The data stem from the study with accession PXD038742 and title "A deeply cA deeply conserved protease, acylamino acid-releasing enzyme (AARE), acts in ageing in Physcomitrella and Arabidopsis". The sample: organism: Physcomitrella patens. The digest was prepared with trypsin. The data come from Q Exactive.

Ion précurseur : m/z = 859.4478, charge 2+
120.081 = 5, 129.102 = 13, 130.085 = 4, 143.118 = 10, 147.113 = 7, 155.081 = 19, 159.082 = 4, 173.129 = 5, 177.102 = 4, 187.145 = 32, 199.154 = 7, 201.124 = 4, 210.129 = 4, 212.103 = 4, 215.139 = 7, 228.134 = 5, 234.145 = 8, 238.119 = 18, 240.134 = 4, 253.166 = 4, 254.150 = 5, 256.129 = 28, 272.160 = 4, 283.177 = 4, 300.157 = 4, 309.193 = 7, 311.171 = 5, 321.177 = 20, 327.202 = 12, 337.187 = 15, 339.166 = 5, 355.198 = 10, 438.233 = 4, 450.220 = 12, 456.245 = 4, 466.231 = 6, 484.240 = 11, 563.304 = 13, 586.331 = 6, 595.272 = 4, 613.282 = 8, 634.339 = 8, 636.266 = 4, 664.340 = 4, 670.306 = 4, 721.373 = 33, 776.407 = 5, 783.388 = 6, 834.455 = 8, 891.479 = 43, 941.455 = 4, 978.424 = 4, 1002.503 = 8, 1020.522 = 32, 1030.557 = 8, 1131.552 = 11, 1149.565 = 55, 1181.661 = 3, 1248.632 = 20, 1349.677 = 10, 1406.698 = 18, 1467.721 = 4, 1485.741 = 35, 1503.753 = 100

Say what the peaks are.
y1 +K 147.113; y2 +S 234.145; y3 +S 321.177; y4 +E 450.220; y5 +L 563.304; y6 +A 634.339; y7 +S 721.373; y8 +I 834.455; y9 +G 891.479; y10 +E 1020.522; y11 +E 1149.565; y12 +V 1248.632; y13 +T 1349.677; y14 +G 1406.698; y15 +P 1503.753; b2 +TL 215.139; y1-H2O 129.102; y1-NH3 130.085; y10-H2O 1002.503; y11-H2O 1131.552; y15-H2O 1485.741; a2 187.145; int PG 155.081; int TV-CO 173.129; int TV 201.124; int PGT-H2O 238.119; int ISA-H2O 254.150; int PGT 256.129; int ISA 272.160; int EGI 300.157; int PGTV 355.198; int PGTVE 484.240; int PGTVEE 613.282

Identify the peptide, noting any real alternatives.
TLPGTVEEGISALESSK
Confidence: firm
Lower-ranked matches: none in contention

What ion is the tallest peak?
mz=1503.753; ion=y15; description=the last 15 residues (PGTVEEGISALESSK), charge 1+

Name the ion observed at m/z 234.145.
The signal at m/z 234.145 corresponds to y2, namely the last 2 residues (SK), charge 1+.

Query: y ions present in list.
y1, y2, y3, y4, y5, y6, y7, y8, y9, y10, y11, y12, y13, y14 and y15.

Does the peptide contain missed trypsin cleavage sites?
Missed sites: 0.